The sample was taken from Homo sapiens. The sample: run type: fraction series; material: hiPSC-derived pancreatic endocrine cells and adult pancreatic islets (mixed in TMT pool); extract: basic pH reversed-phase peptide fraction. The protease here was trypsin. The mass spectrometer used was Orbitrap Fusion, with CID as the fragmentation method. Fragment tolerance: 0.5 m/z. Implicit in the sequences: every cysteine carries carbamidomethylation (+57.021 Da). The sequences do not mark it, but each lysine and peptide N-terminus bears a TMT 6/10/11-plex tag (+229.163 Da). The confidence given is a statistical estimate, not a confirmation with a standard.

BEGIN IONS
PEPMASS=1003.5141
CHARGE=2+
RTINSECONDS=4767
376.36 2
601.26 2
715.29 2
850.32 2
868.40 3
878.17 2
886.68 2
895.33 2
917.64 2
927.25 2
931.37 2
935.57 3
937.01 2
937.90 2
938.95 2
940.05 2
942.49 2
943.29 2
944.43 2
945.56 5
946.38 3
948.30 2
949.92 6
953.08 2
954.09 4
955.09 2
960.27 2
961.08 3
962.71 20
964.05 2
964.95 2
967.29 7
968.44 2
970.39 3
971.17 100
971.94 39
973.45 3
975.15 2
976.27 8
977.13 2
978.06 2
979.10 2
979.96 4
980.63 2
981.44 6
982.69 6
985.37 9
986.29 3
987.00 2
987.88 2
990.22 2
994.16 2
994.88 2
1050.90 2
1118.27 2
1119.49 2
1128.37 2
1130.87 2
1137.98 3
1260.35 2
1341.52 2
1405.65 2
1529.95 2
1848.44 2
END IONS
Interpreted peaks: [(715.29, "b4"), (868.40, "y5"), (981.44, "y6")]
Putative peptide: NAWNYM(+15.99)LNNYTK
Match confidence: 0.90
Also possible: nothing close
Chemical formula: C85[13C]8H138N20[15N]2O25S
Precursor mass error: +0.2 ppm
Explained intensity: 4%
Backbone bonds with an ion: 3 of 11
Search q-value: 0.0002
Source protein: Methylsterol monooxygenase 1 (MSMO1, Q15800)
Protein's organism: Homo sapiens
Measured neutral mass: 2005.014 Da
Order not shown by the fragments: N1-N4, Y5-M6, N8-K12